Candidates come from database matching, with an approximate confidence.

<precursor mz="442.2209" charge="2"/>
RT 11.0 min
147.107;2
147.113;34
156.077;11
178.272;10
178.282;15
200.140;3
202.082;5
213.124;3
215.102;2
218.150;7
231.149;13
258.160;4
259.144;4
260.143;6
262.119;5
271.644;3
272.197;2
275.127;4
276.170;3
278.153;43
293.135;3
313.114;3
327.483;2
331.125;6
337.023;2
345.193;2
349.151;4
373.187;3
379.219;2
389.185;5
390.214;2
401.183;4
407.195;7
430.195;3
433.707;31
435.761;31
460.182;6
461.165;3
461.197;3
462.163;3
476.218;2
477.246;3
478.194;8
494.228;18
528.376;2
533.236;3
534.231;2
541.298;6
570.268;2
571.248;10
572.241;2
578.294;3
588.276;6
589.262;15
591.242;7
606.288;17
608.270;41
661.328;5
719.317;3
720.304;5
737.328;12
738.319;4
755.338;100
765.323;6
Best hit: KFNSEMK, high, 99%
Mods: none | Formula: C38H62N10O12S | Calculated mass: 882.4269 Da | Error: +0.3 ppm | Intensity explained: 70% | Backbone bonds with an ion: 6 of 6 | Neutral mass: 882.427 Da | Order not shown by the fragments: none
Fragment ions:
- y1, 147.113
- y2, 278.153
- y3, 407.195
- y4, 494.228
- y5, 608.270
- y6, 755.338
- b2, 276.170
- b3, 390.214
- b4, 477.246
- b5, 606.288
- b6, 737.328
- y2-H2O, 260.143
- y3-H2O, 389.185
- y4-H2O, 476.218
- y5-NH3, 591.242
- y6-NH3, 738.319
- b2-H2O, 258.160
- b2-NH3, 259.144
- b3-NH3, 373.187
- b5-H2O, 588.276
- b5-NH3, 589.262
- b6-H2O, 719.317
- b6-NH3, 720.304
- a5, 578.294
- precursor-NH3²⁺, 433.707
- internal NS, 202.082
- internal FN, 262.119
- internal NSE-H2O, 313.114
- internal NSE, 331.125
- internal FNS, 349.151
- internal NSEM, 462.163
- internal FNSE, 478.194

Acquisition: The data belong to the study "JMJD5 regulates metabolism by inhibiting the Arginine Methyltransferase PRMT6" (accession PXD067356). The study covers Homo sapiens and Mus musculus. The peptides result from digestion with trypsin. How were the spectra acquired? On Orbitrap Fusion Lumos, using HCD.